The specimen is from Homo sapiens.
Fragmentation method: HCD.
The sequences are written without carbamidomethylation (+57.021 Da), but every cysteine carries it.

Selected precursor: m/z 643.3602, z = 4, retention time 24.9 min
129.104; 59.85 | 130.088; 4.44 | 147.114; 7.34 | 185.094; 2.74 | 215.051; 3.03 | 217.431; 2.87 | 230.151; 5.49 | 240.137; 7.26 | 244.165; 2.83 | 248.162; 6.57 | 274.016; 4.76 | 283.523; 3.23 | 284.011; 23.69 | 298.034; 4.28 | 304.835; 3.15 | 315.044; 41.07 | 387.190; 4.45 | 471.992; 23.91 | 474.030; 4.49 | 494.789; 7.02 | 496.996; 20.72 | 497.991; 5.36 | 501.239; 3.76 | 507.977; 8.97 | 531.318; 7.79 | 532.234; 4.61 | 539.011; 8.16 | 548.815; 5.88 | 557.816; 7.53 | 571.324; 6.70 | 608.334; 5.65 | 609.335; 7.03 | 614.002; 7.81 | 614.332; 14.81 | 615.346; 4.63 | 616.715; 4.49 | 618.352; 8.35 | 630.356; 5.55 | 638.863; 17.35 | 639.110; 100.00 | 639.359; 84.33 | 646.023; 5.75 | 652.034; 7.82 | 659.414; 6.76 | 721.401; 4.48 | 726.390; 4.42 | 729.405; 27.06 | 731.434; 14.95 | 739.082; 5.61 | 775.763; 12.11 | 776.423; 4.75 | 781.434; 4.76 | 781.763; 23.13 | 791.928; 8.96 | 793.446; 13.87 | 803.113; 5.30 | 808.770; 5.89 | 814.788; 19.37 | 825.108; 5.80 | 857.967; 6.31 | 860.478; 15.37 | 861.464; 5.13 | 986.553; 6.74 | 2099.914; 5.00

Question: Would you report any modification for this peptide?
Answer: Negative.

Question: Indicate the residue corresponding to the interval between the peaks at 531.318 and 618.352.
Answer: The gap amounts to 87.034; the matching residue is serine (S) at residue mass 87.032.

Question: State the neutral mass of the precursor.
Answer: That works out to 2569.412 Da: (m/z − 1.00728) × 4.

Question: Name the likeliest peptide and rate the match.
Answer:
  KVEKQDKEKPEKDKEISPSVTK, firm

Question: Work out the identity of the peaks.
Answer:
129.104  y1-H2O
130.088  y1-NH3
147.114  y1
230.151  y2-H2O
248.162  y2
494.789  y9(2+)
531.318  y5
548.815  b9-NH3(2+)
614.002  b15(3+)
614.332  b15(3+) isotope
618.352  y6
638.863  p-H2O(4+)
639.110  p-NH3(4+)
639.359  p-NH3(4+) isotope
729.405  y13(2+)
731.434  y7
781.763  y20(3+)
791.928  b13(2+)
793.446  y14(2+)
808.770  b21(3+)
814.788  y21(3+)
857.967  y15(2+)
860.478  y8

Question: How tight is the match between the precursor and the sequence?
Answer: theoretical_mz=643.3564; error=+6.0 ppm.